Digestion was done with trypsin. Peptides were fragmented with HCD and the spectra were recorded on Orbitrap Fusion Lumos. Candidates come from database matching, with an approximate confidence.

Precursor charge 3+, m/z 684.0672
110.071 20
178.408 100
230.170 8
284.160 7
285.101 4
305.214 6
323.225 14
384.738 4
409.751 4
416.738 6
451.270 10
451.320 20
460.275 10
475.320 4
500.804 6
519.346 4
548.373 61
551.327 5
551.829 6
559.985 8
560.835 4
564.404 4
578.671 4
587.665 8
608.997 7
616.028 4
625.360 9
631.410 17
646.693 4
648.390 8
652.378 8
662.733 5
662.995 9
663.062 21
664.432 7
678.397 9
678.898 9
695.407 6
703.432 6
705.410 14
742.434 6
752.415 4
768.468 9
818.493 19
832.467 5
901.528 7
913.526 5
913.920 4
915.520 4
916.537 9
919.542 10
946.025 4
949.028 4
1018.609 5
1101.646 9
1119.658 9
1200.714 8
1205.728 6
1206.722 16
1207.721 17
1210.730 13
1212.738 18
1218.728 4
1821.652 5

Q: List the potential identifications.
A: [TMTpro]-TIEGITVTVHM[Oxidation]PK[TMTpro] (99%)

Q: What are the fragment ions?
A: H immonium = 110.071, cleaved tag = 305.214, y(4)-CH4SO²⁺ = 384.738, y(4)²⁺ = 416.738, y(1) = 451.320, b(2) = 519.346, y(2) = 548.373, y(3)-CH4SO = 631.410, b(3) = 648.390, p-CH4SO³⁺ = 662.733, b(10)²⁺ = 678.397, b(10)²⁺ isotope = 678.898, y(3) = 695.407, b(4) = 705.410, y(4)-CH4SO = 768.468, b(5) = 818.493, y(4) = 832.467, b(6)-H2O = 901.528, b(6) = 919.542, b(7) = 1018.609, b(8)-H2O = 1101.646, b(8) = 1119.658, b(9)-H2O = 1200.714, b(9) = 1218.728

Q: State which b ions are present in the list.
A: b2, b3, b4, b5, b6, b7, b8, b9 and b10.

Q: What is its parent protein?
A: AP-3 complex subunit mu-1 (AP3M1, Q9Y2T2), residues 304 to 316.